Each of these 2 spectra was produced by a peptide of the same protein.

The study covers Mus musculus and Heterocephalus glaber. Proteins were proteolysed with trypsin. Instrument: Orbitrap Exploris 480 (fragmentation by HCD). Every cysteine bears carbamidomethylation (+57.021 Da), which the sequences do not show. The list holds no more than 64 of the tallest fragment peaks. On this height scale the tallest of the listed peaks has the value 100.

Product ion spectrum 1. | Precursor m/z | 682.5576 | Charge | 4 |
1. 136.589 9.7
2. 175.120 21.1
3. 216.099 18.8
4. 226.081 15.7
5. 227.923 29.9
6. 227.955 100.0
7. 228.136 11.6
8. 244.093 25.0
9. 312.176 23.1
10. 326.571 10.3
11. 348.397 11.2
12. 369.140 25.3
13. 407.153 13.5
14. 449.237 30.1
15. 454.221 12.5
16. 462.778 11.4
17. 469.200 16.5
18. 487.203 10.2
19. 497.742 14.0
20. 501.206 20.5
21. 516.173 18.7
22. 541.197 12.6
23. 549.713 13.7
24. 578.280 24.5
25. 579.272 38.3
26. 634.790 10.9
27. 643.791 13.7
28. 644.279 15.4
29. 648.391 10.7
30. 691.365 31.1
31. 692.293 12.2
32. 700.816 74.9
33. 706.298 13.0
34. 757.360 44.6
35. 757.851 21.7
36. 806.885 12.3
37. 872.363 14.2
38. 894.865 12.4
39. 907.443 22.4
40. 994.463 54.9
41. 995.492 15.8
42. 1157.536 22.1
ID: [Gln->pyro-Glu]-QEQM[Oxidation]KNNENVINEYSSELEHHR
Match confidence: 0.99
Matched peaks: 175.12 = y1, 312.18 = y2, 449.24 = y3, 578.28 = y4, 691.37 = y5, 907.44 = y7, 454.22 = y7²⁺, 994.46 = y8, 497.74 = y8²⁺, 1157.54 = y9, 579.27 = y9²⁺, 643.79 = y10²⁺, 700.82 = y11²⁺, 757.36 = y12²⁺, 806.89 = y13²⁺, 369.14 = b3, 516.17 = b4, 644.28 = b5, 872.36 = b7, 501.21 = b8²⁺, 634.79 = y10-H2O²⁺, 692.29 = y11-NH3²⁺, 549.71 = b9-NH3²⁺, 216.10 = internal NE-CO, 226.08 = internal NE-H2O, 228.14 = internal IN, 244.09 = internal NE

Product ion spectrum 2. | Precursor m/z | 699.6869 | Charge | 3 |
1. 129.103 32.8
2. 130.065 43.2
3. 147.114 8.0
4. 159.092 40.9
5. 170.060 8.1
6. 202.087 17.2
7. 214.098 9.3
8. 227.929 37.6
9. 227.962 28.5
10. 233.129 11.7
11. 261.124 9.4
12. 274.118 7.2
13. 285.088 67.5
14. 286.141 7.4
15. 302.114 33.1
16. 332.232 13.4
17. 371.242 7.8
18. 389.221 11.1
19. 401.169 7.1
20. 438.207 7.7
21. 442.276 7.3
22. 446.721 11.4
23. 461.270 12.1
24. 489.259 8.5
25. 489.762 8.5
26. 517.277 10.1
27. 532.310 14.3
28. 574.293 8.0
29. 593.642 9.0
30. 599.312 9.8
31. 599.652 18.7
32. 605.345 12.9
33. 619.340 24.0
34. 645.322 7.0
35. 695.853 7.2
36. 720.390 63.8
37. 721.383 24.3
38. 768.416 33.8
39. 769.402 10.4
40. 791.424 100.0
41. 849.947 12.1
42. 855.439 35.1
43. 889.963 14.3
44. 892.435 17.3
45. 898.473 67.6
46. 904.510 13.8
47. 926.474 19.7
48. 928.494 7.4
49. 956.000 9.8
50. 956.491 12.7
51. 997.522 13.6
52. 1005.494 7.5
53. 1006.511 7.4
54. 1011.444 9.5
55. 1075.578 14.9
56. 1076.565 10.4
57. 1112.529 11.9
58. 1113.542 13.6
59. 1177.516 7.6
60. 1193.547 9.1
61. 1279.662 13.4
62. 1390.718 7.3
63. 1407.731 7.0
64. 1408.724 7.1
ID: WDPYKQGFGNIATSAEGKK
Match confidence: 0.99
Matched peaks: 147.11 = y1, 332.23 = y3, 461.27 = y4, 532.31 = y5, 619.34 = y6, 720.39 = y7, 791.42 = y8, 904.51 = y9, 1075.58 = y11, 1279.66 = y13, 1407.73 = y14, 768.42 = y15²⁺, 849.95 = y16²⁺, 898.47 = y17²⁺, 956.00 = y18²⁺, 302.11 = b2, 438.21 = b7²⁺, 1193.55 = b10, 129.10 = y1-H2O, 1390.72 = y14-NH3, 695.85 = y14-NH3²⁺, 889.96 = y17-NH3²⁺, 274.12 = a2, 233.13 = internal PY-CO, 261.12 = internal PY, 389.22 = internal PYK, 517.28 = internal PYKQ, 159.09 = W immonium, 1408.72 = y14 iso1

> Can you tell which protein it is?
Fibrinogen beta chain (Fgb, G5BML3, Heterocephalus glaber).

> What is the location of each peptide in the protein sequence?
QEQMKNNENVINEYSSELEHHR (146-167), WDPYKQGFGNIATSAEGKK (283-301).

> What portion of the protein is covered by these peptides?
The protein has 478 residues and they cover 41 of them (9%).